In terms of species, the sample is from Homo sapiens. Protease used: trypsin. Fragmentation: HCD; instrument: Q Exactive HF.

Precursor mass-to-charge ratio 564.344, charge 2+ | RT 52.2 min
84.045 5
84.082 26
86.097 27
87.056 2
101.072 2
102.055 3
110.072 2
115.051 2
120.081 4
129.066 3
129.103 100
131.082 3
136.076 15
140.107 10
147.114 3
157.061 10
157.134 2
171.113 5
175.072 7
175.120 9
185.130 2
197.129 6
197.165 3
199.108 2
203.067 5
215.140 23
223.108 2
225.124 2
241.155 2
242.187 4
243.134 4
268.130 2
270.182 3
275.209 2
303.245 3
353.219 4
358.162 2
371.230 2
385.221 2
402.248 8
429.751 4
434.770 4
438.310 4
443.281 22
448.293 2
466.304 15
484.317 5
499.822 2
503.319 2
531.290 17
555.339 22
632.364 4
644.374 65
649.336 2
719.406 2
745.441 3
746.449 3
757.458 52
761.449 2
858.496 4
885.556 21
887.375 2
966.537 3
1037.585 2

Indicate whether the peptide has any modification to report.
No, none to report.

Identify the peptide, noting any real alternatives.
EIKILENLR (0.99)

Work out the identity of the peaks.
175.120 is y1, 402.248 is y3, 531.290 is y4, 644.374 is y5, 757.458 is y6, 885.556 is y7, 443.281 is y7++, 499.822 is y8++, 243.134 is b2, 371.230 is b3, 484.317 is b4, 385.221 is y3-NH3, 434.770 is y7-NH3++, 225.124 is b2-H2O, 353.219 is b3-H2O, 466.304 is b4-H2O, 102.055 is a1, 215.140 is a2, 555.339 is prec-H2O++, 242.187 is int IK, 84.045 is imm E-H2O, 84.082 is imm K-NH3, 86.097 is imm L/I, 87.056 is imm N

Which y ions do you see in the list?
y1, y3, y4, y5, y6, y7 and y8.

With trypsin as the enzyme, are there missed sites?
The enzyme failed to cut after K3, giving a count of 1.

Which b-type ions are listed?
b2, b3 and b4.

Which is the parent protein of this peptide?
Casein kinase II subunit alpha (CSNK2A1, P68400), residues 81 to 89; number of other genes with the same peptide: 1.